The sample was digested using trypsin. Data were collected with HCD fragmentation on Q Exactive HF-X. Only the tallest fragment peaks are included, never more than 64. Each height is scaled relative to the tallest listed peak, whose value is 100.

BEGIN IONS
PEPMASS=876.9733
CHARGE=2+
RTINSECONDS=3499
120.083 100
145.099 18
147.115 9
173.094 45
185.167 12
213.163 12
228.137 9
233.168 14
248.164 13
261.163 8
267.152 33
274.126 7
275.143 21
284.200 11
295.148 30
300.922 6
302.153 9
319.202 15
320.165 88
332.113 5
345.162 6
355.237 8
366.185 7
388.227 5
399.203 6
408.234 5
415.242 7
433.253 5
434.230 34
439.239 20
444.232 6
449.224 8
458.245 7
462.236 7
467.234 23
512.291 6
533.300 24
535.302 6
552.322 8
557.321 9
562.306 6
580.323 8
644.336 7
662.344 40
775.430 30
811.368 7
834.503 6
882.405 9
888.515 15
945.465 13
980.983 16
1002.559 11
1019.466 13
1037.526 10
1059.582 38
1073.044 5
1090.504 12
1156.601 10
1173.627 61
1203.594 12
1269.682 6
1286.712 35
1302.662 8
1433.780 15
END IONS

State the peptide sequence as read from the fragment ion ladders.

With a charge of 2+, the precursor at m/z 876.9733 amounts to 1751.932 Da as a neutral molecule.

We read the y series from the C-terminus, starting from water plus a proton (19.018):
y1 147.115: +128.097 = K
y2 248.164: +101.049 = T
y3 319.202: +71.038 = A
y4 434.230: +115.028 = D
y5 533.300: +99.070 = V
y6 662.344: +129.044 = E
y7 775.430: +113.086 = L/I
y8 888.515: +113.085 = L/I
y9 1002.559: +114.044 = N
y10 1059.582: +57.023 = G
y11 1173.627: +114.045 = N
y12 1286.712: +113.085 = L/I
y13 1433.780: +147.068 = F
How far from the last y ion to MH+? 319.16 = a gap, perhaps R + Y

b ions read from the N-terminal end; the starting point is a proton (1.007):
b2 173.094: +172.087 = a gap, perhaps A + T
b3 320.165: +147.071 = F
b4 467.234: +147.069 = F
b5 580.323: +113.089 = L/I

From these steps alone: <172.087>FFLNGNLLEVDATK. Leu and Ile weigh the same, so both are written L.

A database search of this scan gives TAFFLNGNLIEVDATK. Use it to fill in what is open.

TA weighs 172.085, for the gap of 172.087.
The whole peptide comes to 1751.909 Da, against 1751.932 measured.

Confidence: confident
Peak assignments: imm(F) (120.083) | a_2 (145.099) | y_1 (147.115) | b_2 (173.094) | int LN (228.137) | int FL-28 (233.168) | y_2 (248.164) | int FL (261.163) | int FF-28 (267.152) | int FF (295.148) | b_3-18 (302.153) | y_3 (319.202) | b_3 (320.165) | int AFF (366.185) | int LNGN (399.203) | int FFL (408.234) | y_4 (434.230) | a_4 (439.239) | b_4-18 (449.224) | b_4 (467.234) | y_5 (533.300) | a_5 (552.322) | b_5-18 (562.306) | b_5 (580.323) | y_6-18 (644.336) | y_6 (662.344) | y_7 (775.430) | y_8 (888.515) | y_9 (1002.559) | y_10 (1059.582) | y_11-17 (1156.601) | y_11 (1173.627) | y_12-17 (1269.682) | y_12 (1286.712) | y_13 (1433.780)
Further peaks fit a co-eluting peptide: IVAAMALAGSENSLVLAHAAYDETGR [z=3] - b_2 (213.163) | b_3 (284.200) | b_4 (355.237) | y_4 (462.236) | b_6 (557.321) | y_7 (811.368) | y_8 (882.405) | y_9 (1019.466) | y_10 (1090.504) | y_11 (1203.594) | y_12 (1302.662)